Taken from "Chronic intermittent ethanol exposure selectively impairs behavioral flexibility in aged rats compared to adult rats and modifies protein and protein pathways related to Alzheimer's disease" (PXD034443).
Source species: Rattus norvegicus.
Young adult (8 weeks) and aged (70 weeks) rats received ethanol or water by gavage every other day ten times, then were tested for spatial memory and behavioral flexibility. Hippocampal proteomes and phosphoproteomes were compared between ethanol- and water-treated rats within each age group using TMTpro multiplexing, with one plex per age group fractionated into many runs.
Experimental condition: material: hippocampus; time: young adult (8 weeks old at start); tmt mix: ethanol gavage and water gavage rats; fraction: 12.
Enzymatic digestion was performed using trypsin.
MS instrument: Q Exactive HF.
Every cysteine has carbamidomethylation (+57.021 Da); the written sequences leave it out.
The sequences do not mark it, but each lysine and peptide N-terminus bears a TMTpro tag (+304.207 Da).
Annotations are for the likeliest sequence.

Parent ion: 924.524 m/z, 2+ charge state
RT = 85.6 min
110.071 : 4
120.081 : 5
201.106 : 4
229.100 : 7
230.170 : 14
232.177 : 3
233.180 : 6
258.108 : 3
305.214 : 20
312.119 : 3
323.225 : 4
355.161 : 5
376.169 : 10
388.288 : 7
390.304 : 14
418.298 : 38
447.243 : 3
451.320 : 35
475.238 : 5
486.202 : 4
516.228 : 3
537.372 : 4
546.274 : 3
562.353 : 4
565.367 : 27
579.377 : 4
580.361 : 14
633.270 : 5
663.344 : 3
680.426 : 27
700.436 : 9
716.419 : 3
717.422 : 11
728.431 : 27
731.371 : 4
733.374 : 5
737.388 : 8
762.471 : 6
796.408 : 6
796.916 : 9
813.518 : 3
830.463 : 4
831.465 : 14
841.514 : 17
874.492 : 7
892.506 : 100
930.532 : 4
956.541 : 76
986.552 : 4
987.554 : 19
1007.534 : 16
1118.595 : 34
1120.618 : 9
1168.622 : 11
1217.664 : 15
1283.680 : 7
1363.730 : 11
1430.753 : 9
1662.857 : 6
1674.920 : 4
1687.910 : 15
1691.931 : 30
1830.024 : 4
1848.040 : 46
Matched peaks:
* 120.081 = immonium F
* 305.214 = whole tag
* 390.304 = a1+
* 418.298 = b1+
* 451.320 = y1+
* 537.372 = a2+
* 562.353 = y2-NH3+
* 565.367 = b2+
* 579.377 = y2+
* 680.426 = y3+
* 700.436 = a3+
* 728.431 = b3+
* 813.518 = a4+
* 841.514 = b4+
* 874.492 = y5-H2O+
* 892.506 = y5+
* 956.541 = b5+
* 1007.534 = y6+
* 1120.618 = y7+
* 1168.622 = b7+
* 1283.680 = y8+
* 1430.753 = y9+
* 1848.040 = precursor+
Candidate: LFYLDPDTQK - 99%
Monoisotopic mass: 1847.0326 Da
Intensity explained: 61%
Backbone bonds with an ion: 8 of 9
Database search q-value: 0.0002
Precursor neutral mass: 1847.033 Da